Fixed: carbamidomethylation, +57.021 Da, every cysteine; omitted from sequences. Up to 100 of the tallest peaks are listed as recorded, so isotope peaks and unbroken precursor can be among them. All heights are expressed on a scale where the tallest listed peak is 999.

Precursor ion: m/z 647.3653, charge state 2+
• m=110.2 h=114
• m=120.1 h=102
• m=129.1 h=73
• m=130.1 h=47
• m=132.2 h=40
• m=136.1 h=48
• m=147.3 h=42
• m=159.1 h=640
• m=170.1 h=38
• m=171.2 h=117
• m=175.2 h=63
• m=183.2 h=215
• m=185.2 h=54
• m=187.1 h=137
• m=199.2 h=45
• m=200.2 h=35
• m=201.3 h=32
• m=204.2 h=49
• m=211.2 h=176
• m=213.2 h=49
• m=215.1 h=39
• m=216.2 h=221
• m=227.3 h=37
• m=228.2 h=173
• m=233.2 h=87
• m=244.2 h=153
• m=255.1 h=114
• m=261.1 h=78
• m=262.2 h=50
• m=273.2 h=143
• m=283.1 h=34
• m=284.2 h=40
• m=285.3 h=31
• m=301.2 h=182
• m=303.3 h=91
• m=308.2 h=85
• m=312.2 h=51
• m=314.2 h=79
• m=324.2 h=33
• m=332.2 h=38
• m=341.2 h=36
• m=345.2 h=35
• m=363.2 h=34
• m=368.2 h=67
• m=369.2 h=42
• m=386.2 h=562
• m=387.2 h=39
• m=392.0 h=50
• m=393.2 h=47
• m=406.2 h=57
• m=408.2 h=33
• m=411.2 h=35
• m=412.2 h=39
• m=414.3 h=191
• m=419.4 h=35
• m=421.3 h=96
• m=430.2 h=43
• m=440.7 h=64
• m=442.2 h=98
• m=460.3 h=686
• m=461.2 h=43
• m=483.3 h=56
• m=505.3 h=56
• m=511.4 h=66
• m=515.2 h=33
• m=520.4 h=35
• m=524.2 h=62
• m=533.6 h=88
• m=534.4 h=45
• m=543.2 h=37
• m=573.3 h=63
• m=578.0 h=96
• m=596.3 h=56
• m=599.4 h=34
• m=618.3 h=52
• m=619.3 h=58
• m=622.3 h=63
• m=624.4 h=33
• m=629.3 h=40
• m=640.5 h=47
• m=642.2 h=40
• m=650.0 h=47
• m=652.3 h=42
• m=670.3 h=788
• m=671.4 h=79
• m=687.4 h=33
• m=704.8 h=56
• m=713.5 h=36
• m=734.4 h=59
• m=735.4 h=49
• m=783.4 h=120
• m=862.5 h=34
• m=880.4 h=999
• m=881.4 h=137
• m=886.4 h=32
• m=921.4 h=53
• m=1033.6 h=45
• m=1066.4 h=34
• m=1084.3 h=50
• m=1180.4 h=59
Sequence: LGGWPLPLPTDK
Probability: 0.99
Other possibilities: none
Formula: C62H96N14O16
Calculated mass: 1292.7129 Da
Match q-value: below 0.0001
Residues whose order the peaks leave open: L1-G2, T10-D11
Peaks accounted for:
| m/z | ion |
|---|---|
| 129.1 | y1-H2O |
| 147.3 | y1 |
| 159.1 | imm(W) |
| 171.2 | b2 |
| 228.2 | b3 |
| 244.2 | y2-H2O |
| 345.2 | y3-H2O |
| 363.2 | y3 |
| 386.2 | a4 |
| 414.3 | b4 |
| 442.2 | y4-H2O |
| 460.3 | y4 |
| 461.2 | y4 iso1 |
| 483.3 | a5 |
| 511.4 | b5 |
| 573.3 | y5 |
| 624.4 | b6 |
| 670.3 | y6 |
| 671.4 | y6 iso1 |
| 783.4 | y7 |
| 862.5 | y8-H2O |
| 880.4 | y8 |
| 881.4 | y8 iso1 |

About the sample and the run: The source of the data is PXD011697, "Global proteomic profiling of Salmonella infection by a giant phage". Organism: Salmonella phage SPN3US. The sample: material: cells; medium: M9CA medium with glucose. The peptides result from digestion with trypsin. Run on Orbitrap Fusion Lumos. Fragments were measured at unit resolution, so match them within 0.5 m/z.